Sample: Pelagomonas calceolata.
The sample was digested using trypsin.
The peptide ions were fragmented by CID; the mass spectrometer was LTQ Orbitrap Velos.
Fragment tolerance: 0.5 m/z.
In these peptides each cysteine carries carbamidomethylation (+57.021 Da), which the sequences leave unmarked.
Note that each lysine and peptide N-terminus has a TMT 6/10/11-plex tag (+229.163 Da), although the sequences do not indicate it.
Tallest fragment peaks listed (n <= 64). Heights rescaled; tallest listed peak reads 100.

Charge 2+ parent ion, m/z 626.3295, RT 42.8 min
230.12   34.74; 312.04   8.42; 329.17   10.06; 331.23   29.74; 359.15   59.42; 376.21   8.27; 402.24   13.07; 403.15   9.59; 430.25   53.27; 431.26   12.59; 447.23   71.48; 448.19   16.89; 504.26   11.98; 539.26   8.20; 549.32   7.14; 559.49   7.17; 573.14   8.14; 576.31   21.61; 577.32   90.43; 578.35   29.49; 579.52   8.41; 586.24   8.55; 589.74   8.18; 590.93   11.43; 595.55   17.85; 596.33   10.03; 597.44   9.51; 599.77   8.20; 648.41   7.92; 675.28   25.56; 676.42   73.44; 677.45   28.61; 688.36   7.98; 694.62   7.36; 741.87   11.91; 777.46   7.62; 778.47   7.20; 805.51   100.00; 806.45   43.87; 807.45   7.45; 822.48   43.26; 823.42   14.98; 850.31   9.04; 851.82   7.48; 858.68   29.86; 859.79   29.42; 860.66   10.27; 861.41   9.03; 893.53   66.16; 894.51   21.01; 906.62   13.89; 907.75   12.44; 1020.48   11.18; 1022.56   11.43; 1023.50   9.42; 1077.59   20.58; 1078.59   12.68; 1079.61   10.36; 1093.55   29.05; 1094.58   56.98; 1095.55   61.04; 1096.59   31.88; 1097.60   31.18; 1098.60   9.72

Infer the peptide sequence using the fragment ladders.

Precursor (2+) at m/z 626.3295: neutral mass 1250.644 Da.

The y series is read from the C-terminus and starts from water plus a proton (19.018):
y(n) 447.23: +428.21 = a gap that fits A + K(+229.16) (order open)
y(n) 576.31: +129.08 = E
y(n) 675.28: +98.97 = V
y(n) 822.48: +147.20 = F
y(n) 893.53: +71.05 = A
Going from the last y ion to the whole peptide (MH+): 358.12 = E with the terminal +229.16

b fragments, read from the N-terminus, starting with one proton (1.007):
b1 359.15: +358.14 = E with the terminal +229.16
b2 430.25: +71.10 = A
b3 577.32: +147.07 = F
b4 676.42: +99.10 = V
b5 805.51: +129.09 = E
b6 906.62: +101.11 = T
b7 1020.48: +113.86 = N
b8 1077.59: +57.11 = G
From the last b ion to the whole peptide (MH+ - H2O): 156.05 = R

EAFVETNGR, calculated mass 1250.646 Da, is the peptide that was matched.

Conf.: 99%
What each peak is: {"329.17": "y3-NH3 or y6-H2O(2+)", "331.23": "a1", "359.15": "b1", "402.24": "a2", "430.25": "b2", "431.26": "b2 M+1", "447.23": "y4", "448.19": "y4 M+1", "549.32": "a3", "559.49": "b3-H2O", "576.31": "y5", "577.32": "b3", "578.35": "b3 M+1", "648.41": "a4", "675.28": "y6", "676.42": "b4", "677.45": "b4 M+1", "777.46": "a5", "805.51": "b5", "806.45": "b5 M+1", "822.48": "y7", "823.42": "y7 M+1", "893.53": "y8", "894.51": "y8 M+1", "906.62": "b6", "1020.48": "b7", "1077.59": "b8", "1078.59": "b8 M+1"}